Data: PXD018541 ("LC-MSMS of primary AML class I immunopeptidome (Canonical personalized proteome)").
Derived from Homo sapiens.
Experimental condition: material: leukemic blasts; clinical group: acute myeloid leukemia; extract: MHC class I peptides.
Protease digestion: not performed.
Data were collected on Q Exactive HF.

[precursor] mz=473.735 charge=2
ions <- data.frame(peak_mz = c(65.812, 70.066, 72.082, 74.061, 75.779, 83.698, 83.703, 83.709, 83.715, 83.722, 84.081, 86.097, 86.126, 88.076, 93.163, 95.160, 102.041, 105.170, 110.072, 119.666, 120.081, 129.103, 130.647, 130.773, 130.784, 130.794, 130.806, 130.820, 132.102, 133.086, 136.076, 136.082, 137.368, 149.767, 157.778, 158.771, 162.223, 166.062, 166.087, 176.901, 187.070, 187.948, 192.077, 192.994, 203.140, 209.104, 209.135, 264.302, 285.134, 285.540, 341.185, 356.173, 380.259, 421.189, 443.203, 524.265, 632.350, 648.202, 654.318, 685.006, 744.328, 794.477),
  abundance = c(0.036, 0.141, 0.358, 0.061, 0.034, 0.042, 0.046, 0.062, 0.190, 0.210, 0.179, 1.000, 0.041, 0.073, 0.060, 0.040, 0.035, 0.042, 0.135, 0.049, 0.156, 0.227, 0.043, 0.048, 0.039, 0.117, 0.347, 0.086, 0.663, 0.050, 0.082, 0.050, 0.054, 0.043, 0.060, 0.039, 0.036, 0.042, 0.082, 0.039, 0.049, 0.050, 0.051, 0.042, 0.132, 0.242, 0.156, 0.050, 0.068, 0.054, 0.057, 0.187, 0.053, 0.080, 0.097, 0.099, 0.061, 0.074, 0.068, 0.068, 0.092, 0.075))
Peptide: AHFSVSDAL, 0.99
Molecular formula: C42H63N11O14; Share of listed intensity explained: 47%; Bond coverage: 5 of 8; Protein match: Death-inducer obliterator 1 (DIDO1, Q9BTC0); Organism: Homo sapiens; Neutral mass: 945.455 Da
Peaks accounted for:
V immonium: 72.082
L/I immonium: 86.097
H immonium: 110.072
F immonium: 120.081
y1: 132.102
DA internal: 187.070
y2: 203.140
b2: 209.104
HF internal: 285.134
b3: 356.173
b4: 443.203
b5-H2O: 524.265
b7: 744.328